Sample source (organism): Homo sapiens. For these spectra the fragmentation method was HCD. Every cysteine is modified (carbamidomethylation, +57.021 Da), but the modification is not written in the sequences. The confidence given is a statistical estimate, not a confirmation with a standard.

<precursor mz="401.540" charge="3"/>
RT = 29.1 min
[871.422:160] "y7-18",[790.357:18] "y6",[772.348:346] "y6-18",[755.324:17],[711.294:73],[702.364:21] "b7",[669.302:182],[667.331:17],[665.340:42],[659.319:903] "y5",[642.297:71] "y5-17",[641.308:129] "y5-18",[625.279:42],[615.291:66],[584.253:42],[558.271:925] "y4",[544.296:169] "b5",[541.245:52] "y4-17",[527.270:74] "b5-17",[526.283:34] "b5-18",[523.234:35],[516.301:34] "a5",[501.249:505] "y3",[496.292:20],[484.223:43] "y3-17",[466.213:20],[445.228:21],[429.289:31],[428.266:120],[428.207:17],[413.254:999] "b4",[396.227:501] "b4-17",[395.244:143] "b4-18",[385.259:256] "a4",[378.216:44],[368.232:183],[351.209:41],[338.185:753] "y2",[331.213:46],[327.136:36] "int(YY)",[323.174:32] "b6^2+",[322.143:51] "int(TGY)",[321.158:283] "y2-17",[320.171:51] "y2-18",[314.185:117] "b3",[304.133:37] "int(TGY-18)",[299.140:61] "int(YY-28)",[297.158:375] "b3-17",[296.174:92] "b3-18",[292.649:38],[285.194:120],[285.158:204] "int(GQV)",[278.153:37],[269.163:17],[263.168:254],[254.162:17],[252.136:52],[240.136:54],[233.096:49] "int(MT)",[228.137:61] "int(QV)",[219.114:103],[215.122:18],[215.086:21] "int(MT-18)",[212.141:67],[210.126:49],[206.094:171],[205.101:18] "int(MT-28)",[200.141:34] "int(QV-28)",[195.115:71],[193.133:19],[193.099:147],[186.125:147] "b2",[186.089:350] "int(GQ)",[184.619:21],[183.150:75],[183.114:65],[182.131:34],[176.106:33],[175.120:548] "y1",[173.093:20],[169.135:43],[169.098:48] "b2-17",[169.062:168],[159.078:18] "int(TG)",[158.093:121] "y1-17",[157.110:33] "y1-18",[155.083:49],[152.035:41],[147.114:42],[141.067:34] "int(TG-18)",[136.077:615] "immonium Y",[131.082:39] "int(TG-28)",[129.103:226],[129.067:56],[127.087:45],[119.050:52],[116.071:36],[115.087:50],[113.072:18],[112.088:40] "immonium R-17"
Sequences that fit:
1. KGQVMTGYYR (0.99)
Modifications: none | Calculated monoisotopic mass: 1201.5914 Da | Cleavages seen: 8 of 9 | Observed mass: 1201.598 Da